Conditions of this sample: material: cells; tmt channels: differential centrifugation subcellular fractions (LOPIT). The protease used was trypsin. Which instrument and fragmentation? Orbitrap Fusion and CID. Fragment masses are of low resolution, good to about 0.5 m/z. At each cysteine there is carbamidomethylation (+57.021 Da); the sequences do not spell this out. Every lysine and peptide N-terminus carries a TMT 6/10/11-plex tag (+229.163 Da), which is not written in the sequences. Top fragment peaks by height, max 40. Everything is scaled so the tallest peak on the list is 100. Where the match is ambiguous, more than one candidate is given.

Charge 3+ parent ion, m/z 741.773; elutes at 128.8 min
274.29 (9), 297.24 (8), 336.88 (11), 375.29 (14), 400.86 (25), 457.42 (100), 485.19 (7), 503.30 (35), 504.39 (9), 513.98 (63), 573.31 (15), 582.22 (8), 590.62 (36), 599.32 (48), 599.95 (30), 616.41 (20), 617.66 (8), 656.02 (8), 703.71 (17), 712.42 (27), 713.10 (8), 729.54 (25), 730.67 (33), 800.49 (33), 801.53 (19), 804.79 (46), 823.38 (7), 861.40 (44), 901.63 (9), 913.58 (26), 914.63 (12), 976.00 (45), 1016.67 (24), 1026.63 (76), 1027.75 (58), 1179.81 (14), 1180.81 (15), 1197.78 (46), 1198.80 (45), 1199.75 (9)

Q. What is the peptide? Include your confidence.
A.
  NTQVQLLPAQTALLQTVR (confidence 99%)

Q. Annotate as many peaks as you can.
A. y2 = 274.29 | b4 2+ = 336.88 | y3 = 375.29 | y7 2+ or b5 2+ = 400.86 | b6 2+ = 457.42 | y4-H2O = 485.19 | y4 = 503.30 | y4 13C = 504.39 | b7 2+ = 513.98 | b3 = 573.31 | y11 2+ = 599.32 | y5 = 616.41 | y12 2+ = 656.02 | b11-H2O 2+ or y13-H2O 2+ = 703.71 | b11 2+ or y13 2+ = 712.42 | y6 = 729.54 | y7 or b5 = 800.49 | b13 2+ = 804.79 | b14 2+ = 861.40 | y8 = 901.63 | b6 = 913.58 | b6 13C = 914.63 | b16 2+ = 976.00 | b7 = 1026.63 | b7 13C = 1027.75 | y11 = 1197.78

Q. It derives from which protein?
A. SPFH/Band 7/PHB domain protein (PAPYR_7212, A0ABQ8UFV8), residues 334 to 351.

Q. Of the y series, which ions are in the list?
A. y2, y3, y4, y5, y6, y8, y11 and y12.